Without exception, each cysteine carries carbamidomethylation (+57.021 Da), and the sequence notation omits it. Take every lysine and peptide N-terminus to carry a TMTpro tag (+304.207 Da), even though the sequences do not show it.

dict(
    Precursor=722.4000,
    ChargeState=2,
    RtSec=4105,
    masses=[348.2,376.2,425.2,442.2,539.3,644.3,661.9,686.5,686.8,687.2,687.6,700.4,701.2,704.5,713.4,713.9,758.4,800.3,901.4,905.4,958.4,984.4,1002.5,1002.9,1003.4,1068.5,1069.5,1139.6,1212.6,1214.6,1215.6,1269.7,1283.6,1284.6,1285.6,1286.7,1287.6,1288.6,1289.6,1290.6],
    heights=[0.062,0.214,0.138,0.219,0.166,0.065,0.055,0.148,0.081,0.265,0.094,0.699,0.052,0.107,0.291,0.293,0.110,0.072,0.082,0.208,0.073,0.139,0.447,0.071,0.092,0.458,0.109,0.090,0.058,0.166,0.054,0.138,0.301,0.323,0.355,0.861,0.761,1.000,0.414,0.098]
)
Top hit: AYFNTTPLGR, firm
Modified residues: only the fixed ones | Chemical formula: C60[13C]7H103N15[15N]2O18 | Mass error: +0.8 ppm | Bond coverage: 8 of 9 | Protein's organism: Streptomyces formicae | Order taken from the database: P7-L8
Peak labels: 442.2 y4+, 644.3 y6+ +TT, 758.4 y7+ +N, 905.4 y8+ +F, 1068.5 y9+ +Y, 376.2 b1+ +A, 539.3 b2+ +Y, 686.5 b3+ +F, 800.3 b4+ +N, 901.4 b5+ +T, 1002.5 b6+ +T, 1212.6 b8+ +PL, 1269.7 b9+ +G, 425.2 y4-NH3+, 984.4 b6-H2O+, 348.2 a1+, 713.4 precursor-H2O++, 1069.5 y9+ isotope

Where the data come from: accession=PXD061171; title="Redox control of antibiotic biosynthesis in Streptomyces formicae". Taxonomy: Streptomyces formicae. Sample details: material: whole-cell biomass; medium: SFM agar; time: 5 days growth. Proteins were digested with trypsin. Spectra were acquired by CID fragmentation; the instrument was Orbitrap Eclipse. Low-resolution MS/MS; allow 0.5 m/z on fragment masses.